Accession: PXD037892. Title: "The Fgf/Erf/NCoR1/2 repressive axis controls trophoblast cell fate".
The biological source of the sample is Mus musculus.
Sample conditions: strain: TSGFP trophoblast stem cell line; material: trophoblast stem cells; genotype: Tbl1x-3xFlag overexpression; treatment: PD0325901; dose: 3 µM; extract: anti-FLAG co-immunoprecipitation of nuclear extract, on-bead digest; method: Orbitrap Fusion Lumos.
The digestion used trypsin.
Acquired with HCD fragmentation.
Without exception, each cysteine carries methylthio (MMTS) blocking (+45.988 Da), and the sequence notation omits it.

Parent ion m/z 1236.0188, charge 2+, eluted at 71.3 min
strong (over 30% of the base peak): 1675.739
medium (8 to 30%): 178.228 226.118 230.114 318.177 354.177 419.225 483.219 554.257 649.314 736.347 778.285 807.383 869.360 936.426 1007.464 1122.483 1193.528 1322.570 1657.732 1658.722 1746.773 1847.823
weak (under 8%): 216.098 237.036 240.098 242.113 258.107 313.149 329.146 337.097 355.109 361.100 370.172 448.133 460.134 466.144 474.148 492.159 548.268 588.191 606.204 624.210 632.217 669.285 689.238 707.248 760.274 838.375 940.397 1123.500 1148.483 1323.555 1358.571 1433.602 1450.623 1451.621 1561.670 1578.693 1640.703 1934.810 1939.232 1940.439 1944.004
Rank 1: SCTQSATAPQQEADAEASTETGNK (prob. 99%)
Formula: C95H155N29O44S2; Mass error: +0.3 ppm; Explained intensity: 80%; Backbone bonds with an ion: 18 of 23; Species: Mus musculus; Residues the ladder does not order: S1-C2, T3-Q4, S5-A6, G22-K24
Matched peaks: {"216.098": "int(QS)", "226.118": "int(PQ)", "230.114": "int(TQ)", "237.036": "b2", "240.098": "int(QE-H2O)", "258.107": "int(QE)", "318.177": "y3", "329.146": "int(QEA)", "354.177": "int(PQQ)", "419.225": "y4", "448.133": "b4-H2O", "466.144": "b4", "483.219": "int(PQQE)", "548.268": "y5", "554.257": "int(PQQEA)", "606.204": "b6-H2O", "624.210": "b6", "649.314": "y6", "669.285": "int(PQQEAD)", "707.248": "b7-H2O", "736.347": "y7", "778.285": "b8-H2O", "807.383": "y8", "838.375": "y16^2", "936.426": "y9", "1007.464": "y10", "1122.483": "y11", "1193.528": "y12", "1322.570": "y13", "1433.602": "y14-NH3", "1450.623": "y14", "1451.621": "y14+i", "1561.670": "y15-NH3", "1578.693": "y15", "1657.732": "y16-H2O", "1658.722": "y16-NH3", "1675.739": "y16", "1746.773": "y17", "1847.823": "y18"}